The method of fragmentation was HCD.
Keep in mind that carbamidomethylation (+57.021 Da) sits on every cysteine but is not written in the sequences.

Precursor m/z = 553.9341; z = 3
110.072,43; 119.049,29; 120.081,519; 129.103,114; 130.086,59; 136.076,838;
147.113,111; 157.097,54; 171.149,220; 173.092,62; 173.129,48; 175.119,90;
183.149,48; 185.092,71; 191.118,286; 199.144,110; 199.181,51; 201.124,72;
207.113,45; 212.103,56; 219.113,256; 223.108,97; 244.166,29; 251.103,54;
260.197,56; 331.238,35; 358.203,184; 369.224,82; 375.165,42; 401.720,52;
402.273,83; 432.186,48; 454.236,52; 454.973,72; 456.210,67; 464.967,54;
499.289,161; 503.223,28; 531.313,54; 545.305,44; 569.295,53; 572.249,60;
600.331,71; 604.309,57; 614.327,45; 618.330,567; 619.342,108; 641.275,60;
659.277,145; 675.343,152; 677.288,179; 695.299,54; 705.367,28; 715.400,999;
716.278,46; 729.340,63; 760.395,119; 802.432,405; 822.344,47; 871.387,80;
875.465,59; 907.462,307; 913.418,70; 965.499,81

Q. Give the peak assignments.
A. 715.40 y7; 136.08 immonium Y; 120.08 immonium F; 802.43 y8; 191.12 a2; 219.11 b2; 358.20 y7(2+); 677.29 b8-H2O; 129.10 y1-H2O; 147.11 y1; 223.11 int SY-CO; 402.27 y4; 965.50 y9; 600.33 y6-H2O; 185.09 int SP; 456.21 int PSEAA; 130.09 y1-NH3; 260.20 y2; 531.31 y5; 157.10 int SP-CO; 695.30 b8; 251.10 int SY; 569.30 int PSEAAL; 401.72 y8(2+); 432.19 b5-H2O; 331.24 y3; 503.22 b6-H2O

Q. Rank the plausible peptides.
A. FAGSSASSYSPSEAALK, 99%